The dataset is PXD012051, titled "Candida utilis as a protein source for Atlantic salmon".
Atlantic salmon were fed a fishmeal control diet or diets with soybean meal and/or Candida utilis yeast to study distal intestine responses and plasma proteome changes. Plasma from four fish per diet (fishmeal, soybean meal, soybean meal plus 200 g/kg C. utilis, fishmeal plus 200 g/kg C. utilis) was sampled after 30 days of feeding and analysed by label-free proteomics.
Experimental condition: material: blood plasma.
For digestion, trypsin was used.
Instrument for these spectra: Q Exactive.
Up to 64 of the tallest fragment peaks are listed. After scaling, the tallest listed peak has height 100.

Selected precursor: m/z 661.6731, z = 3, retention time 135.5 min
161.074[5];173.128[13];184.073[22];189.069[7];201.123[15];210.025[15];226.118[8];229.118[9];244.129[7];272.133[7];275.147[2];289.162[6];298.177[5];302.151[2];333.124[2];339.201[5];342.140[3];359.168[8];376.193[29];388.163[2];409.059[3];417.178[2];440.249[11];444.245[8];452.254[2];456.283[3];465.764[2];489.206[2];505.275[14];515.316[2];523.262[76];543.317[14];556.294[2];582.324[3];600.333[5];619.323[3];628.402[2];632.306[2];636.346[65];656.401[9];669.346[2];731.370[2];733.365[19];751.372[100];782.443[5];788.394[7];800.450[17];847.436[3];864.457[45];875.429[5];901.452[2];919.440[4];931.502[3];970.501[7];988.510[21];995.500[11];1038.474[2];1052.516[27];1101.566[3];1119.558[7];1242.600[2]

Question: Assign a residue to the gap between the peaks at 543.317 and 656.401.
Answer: Spacing 113.084 -> leucine or isoleucine (L/I), residue mass 113.084.

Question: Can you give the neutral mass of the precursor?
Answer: First m/z − 1.00728, then × 3: 1981.997 Da.

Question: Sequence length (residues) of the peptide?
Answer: Number of residues: 18.

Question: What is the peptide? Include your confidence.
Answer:
1. SLKDVLSGMGMLDIFSNR 0.99

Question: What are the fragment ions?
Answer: 161.074 int(GM-CO), 173.128 a2, 189.069 int(GM), 201.123 b2, 229.118 int(LD), 244.129 int(KD), 272.133 y2-NH3, 289.162 y2, 302.151 int(GML), 333.124 int(SGMG), 359.168 y3-NH3, 376.193 y3, 417.178 int(GMLD), 444.245 b4, 456.283 int(LKDV), 515.316 a5, 523.262 y4, 543.317 b5, 619.323 y5-NH3, 628.402 a6, 636.346 y5, 656.401 b6, 733.365 y6-H2O, 751.372 y6, 782.443 b8-H2O, 800.450 b8, 847.436 y7-NH3, 864.457 y7, 970.501 b10-H2O, 988.510 b10, 995.500 y8, 1052.516 y9, 1119.558 b11

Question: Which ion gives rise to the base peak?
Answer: m/z: 751.372 | Ion: y6 | Description: the last 6 residues (DIFSNR), charge 1+

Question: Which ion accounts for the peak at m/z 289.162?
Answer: The ion y2 gives the peak at m/z 289.162; it corresponds to the last 2 residues (NR), charge 1+.

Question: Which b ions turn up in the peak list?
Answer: b2, b4, b5, b6, b8, b10 and b11.

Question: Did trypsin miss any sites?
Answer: Cleavage was missed after K3, for a total of 1.